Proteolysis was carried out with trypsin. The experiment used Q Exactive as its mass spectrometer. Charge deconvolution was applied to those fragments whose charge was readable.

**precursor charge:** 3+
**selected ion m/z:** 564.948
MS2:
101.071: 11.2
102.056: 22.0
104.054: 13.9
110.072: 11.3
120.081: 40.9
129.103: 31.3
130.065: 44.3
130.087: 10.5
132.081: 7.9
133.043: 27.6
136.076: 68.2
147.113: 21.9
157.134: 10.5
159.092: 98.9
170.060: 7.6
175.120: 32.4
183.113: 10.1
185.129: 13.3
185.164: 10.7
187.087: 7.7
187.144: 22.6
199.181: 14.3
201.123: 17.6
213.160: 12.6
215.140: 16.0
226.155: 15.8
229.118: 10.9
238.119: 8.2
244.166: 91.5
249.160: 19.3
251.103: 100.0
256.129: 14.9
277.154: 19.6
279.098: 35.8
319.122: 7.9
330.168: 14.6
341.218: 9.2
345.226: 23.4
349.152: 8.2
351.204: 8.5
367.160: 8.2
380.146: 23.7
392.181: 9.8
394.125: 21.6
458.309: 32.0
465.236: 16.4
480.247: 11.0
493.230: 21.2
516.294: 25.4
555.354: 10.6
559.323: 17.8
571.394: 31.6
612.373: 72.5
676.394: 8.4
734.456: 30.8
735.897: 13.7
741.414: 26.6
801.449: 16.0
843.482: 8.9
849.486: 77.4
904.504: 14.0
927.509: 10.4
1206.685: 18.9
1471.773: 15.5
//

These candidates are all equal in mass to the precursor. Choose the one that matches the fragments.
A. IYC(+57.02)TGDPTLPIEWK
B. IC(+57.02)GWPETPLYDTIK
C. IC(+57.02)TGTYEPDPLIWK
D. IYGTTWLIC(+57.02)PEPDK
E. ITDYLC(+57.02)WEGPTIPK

Choice E, ITDYLC(+57.02)WEGPTIPK.

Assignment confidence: 99%
Fragment assignments: {"159.092": "immonium W", "244.166": "y2", "612.373": "y6", "136.076": "immonium Y", "129.103": "y1-18", "133.043": "immonium C(cam)", "741.414": "y7", "380.146": "int. TDY", "187.144": "a2", "102.056": "immonium E", "147.113": "y1", "493.230": "b4", "465.236": "a4", "215.140": "b2", "226.155": "y2-18", "256.129": "int. GPT", "330.168": "b3", "555.354": "y5", "130.087": "y1-17", "392.181": "int. DYL", "238.119": "int. GPT-18"}